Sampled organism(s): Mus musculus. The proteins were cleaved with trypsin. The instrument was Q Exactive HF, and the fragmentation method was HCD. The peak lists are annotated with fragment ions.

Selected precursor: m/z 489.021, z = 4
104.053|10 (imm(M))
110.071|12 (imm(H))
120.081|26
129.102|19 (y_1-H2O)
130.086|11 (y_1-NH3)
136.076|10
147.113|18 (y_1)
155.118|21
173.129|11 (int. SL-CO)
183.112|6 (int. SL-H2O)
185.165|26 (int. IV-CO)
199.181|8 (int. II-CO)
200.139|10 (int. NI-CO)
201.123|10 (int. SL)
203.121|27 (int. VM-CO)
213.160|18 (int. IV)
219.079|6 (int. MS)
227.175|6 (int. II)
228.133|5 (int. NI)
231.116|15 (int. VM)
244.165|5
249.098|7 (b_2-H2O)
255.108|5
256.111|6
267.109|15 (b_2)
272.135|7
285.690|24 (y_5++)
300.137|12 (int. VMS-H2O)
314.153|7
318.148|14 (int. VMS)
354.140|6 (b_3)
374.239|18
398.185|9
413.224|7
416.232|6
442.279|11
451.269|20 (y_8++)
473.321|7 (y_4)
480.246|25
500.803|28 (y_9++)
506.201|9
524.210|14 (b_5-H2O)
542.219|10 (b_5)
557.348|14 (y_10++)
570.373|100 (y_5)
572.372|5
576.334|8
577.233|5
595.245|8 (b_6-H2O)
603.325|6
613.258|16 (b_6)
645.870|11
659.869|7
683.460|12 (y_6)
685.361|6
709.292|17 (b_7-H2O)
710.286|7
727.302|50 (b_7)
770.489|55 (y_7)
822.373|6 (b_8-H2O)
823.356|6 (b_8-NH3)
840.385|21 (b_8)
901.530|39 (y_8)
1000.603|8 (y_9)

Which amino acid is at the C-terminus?
K (lysine).

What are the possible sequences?
EHSSTANIIVMSLPVARK
P(correct): 0.99